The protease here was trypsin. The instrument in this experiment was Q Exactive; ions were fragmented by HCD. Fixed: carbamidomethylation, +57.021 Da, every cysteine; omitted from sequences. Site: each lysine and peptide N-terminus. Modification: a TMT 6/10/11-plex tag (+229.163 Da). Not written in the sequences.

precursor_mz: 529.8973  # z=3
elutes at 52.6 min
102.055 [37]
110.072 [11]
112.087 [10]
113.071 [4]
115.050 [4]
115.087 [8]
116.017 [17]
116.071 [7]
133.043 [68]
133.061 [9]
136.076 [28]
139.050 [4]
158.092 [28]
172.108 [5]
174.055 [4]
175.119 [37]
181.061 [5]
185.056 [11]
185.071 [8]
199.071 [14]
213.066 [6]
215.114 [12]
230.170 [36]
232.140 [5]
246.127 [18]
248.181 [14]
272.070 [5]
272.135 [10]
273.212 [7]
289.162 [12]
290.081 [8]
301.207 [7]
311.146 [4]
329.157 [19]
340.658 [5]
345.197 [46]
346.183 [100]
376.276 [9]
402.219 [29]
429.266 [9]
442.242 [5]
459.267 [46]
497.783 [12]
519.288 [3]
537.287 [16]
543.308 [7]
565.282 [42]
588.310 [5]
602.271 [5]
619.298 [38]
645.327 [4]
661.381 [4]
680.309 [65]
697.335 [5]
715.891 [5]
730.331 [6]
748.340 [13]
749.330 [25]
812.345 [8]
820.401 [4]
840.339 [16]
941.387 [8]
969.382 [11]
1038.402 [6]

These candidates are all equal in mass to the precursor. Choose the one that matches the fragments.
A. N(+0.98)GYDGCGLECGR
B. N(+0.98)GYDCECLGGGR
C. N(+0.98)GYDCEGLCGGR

Choice B, N(+0.98)GYDCECLGGGR.

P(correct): 0.99
Annotated peaks: y(1) at 175.119; y(2) at 232.140; y(3) at 289.162; y(4) at 346.183; y(5) at 459.267; y(6) at 619.298; y(7) at 748.340; b(1) at 345.197; b(2) at 402.219; b(3) at 565.282; b(4) at 680.309; b(5) at 840.339; b(6) at 969.382; y(1)-NH3 at 158.092; y(2)-NH3 at 215.114; y(3)-NH3 at 272.135; y(4)-NH3 at 329.157; y(5)-NH3 at 442.242; y(6)-NH3 at 602.271; y(7)-H2O at 730.331; a(3) at 537.287; a(5) at 812.345; a(6) at 941.387; int GG at 115.050; int CE-H2O at 272.070; int CE at 290.081; immonium E at 102.055; immonium R-NH3 at 112.087; immonium C(cam) at 133.043; immonium Y at 136.076; tag ion at 230.170